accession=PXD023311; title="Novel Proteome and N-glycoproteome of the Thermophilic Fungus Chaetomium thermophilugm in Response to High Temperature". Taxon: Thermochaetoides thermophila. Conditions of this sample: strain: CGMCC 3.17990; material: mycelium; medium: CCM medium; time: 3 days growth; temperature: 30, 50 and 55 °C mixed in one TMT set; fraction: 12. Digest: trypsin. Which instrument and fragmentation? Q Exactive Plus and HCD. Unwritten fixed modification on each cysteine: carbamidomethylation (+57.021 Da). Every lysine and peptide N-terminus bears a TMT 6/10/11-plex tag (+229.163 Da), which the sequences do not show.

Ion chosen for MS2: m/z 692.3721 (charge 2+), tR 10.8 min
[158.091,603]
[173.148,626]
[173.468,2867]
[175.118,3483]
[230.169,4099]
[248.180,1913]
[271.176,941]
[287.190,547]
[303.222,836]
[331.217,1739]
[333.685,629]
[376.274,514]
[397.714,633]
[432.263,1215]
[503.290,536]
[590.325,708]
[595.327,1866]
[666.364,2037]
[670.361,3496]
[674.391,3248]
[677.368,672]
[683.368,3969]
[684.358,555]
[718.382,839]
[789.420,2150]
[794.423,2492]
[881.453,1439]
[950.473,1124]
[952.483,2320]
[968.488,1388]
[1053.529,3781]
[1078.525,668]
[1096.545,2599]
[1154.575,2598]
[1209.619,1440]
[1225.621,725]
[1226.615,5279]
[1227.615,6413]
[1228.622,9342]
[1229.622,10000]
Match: TTYAQSSQIR
Match confidence: 99%
Modified residues: only the fixed ones
Intensity explained: 46%
Backbone bonds with an ion: 9 of 9
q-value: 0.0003
Source protein: Small ribosomal subunit protein eS1 (RPS1, G0S7T8)
Protein positions: 153-162
Protein's organism: Chaetomium thermophilum
Precursor neutral mass: 1382.730 Da
Matched peaks: y1-NH3 at 158.091; y1 at 175.118; cleaved tag at 230.169; y2-NH3 at 271.176; a1 at 303.222; b1 at 331.217; b2 at 432.263; y4 at 503.290; y5 at 590.325; b3 at 595.327; b4 at 666.364; p-H2O 2+ at 683.368; y6 at 718.382; y7 at 789.420; b5 at 794.423; b6 at 881.453; b7-H2O at 950.473; y8 at 952.483; b7 at 968.488; y9 at 1053.529; b8-H2O at 1078.525; b8 at 1096.545; b9 at 1209.619